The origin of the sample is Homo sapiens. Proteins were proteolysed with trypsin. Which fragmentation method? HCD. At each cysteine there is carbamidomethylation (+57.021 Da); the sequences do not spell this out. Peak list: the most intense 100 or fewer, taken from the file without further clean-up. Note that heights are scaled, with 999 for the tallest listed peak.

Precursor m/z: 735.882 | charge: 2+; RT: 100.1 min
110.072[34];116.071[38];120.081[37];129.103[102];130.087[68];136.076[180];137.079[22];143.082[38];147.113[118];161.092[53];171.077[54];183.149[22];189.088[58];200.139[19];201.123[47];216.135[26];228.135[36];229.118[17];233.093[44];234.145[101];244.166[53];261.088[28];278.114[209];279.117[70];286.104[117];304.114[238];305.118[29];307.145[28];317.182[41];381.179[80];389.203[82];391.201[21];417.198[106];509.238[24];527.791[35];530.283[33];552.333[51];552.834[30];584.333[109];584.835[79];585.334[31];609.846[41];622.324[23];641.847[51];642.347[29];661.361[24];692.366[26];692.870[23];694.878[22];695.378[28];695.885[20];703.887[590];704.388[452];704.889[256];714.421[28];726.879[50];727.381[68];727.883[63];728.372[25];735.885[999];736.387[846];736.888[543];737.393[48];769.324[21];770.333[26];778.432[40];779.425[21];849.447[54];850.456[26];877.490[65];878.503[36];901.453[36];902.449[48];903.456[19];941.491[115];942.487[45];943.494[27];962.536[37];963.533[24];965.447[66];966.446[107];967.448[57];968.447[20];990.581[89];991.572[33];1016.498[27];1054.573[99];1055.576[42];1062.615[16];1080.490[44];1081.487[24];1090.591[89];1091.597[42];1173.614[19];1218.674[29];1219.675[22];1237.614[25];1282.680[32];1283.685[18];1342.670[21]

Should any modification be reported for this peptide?
Yes: oxidation on M10.

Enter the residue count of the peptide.
12 residues in total.

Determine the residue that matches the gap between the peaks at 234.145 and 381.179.
The spacing of 147.034 matches methionine (M) with oxidation, whose residue mass is 147.035.

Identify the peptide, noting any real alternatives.
STDILYRLQM[Oxidation]SK
Conf.: 0.99

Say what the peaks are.
147.113 [y1] | 234.145 [y2] | 381.179 [y3] | 509.238 [y4] | 622.324 [y5] | 778.432 [y6] | 941.491 [y7] | 1054.573 [y8] | 527.791 [y8^2] | 584.333 [y9^2] | 1282.680 [y10] | 641.847 [y10^2] | 692.366 [y11^2] | 189.088 [b2] | 304.114 [b3] | 417.198 [b4] | 530.283 [b5] | 849.447 [b7] | 962.536 [b8] | 1090.591 [b9] | 1237.614 [b10] | 129.103 [y1-H2O] | 130.087 [y1-NH3] | 216.135 [y2-H2O] | 317.182 [y3-CH4SO] | 877.490 [y7-CH4SO] | 990.581 [y8-CH4SO] | 552.333 [y9-CH4SO^2] | 609.846 [y10-CH4SO^2] | 171.077 [b2-H2O] | 286.104 [b3-H2O] | 161.092 [a2] | 389.203 [a4] | 703.887 [prec-CH4SO^2] | 726.879 [prec-H2O^2] | 727.381 [prec-NH3^2] | 735.885 [prec^2] | 201.123 [int. DI-CO] | 229.118 [int. DI] | 136.076 [Imm-Y] | 137.079 [Imm-Y 13C] | 305.118 [b3 13C] | 552.834 [y9-CH4SO^2 13C] | 584.835 [y9^2 13C] | 585.334 [y9^2 13C2] | 642.347 [y10^2 13C] | 692.870 [y11^2 13C] | 704.388 [prec-CH4SO^2 13C] | 704.889 [prec-CH4SO^2 13C2] | 727.883 [prec-NH3^2 13C] | 736.387 [prec^2 13C] | 736.888 [prec^2 13C2] | 737.393 [prec^2 13C3] | 850.456 [b7 13C] | 942.487 [y7 13C] | 943.494 [y7 13C2] | 963.533 [b8 13C] | 1055.576 [y8 13C] | 1091.597 [b9 13C] | 1283.685 [y10 13C]